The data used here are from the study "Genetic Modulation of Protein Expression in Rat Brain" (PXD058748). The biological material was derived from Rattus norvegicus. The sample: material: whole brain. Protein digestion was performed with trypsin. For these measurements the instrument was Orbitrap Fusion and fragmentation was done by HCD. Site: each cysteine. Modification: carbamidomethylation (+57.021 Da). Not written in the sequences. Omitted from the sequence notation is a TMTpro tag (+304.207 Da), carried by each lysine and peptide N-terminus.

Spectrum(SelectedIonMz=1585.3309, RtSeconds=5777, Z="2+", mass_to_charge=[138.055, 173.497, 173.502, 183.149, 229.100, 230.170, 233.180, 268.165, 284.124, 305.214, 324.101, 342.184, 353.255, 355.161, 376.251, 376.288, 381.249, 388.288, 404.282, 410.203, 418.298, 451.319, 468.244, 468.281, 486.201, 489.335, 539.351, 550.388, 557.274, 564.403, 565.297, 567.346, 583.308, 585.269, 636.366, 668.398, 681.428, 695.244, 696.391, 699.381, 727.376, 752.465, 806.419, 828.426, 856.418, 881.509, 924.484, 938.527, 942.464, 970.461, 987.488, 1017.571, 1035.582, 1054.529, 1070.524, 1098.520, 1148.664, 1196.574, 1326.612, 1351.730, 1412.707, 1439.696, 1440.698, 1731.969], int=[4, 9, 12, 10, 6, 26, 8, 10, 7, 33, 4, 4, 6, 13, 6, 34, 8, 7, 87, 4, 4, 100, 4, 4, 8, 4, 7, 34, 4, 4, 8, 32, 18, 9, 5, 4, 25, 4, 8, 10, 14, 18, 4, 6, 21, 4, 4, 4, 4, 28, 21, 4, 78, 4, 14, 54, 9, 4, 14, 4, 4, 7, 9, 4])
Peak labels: int. PM at 229.10, int. PIG at 268.17, int. PGE at 284.12, whole tag at 305.21, int. YC at 324.10, int. PML at 342.18, int. PGEA at 355.16, a1 at 376.29, int. LPIG at 381.25, b1 at 404.28, y1 at 451.32, int. PIGLS at 468.28, int. PGEAM at 486.20, a2 at 539.35, y2 at 550.39, b2 at 567.35, int. PIGLSD at 583.31, int. PGEAMV at 585.27, y3 at 681.43, a3 at 699.38, b3 at 727.38, y4 at 752.47, a4 at 828.43, b4 at 856.42, y5 at 881.51, y6 at 938.53, a5 at 942.46, b5 at 970.46, y7-H2O at 1017.57, y7 at 1035.58, a6 at 1070.52, b6 at 1098.52, y8 at 1148.66, b8 at 1326.61, b9 at 1439.70, b9 isotope at 1440.70
Suggested sequence: VYCENQPMLPIGLSDIPGEAMVK
How sure: 99%
Elemental formula: C128[13C]14H231N29[15N]4O41S3
Intensity explained: 80%
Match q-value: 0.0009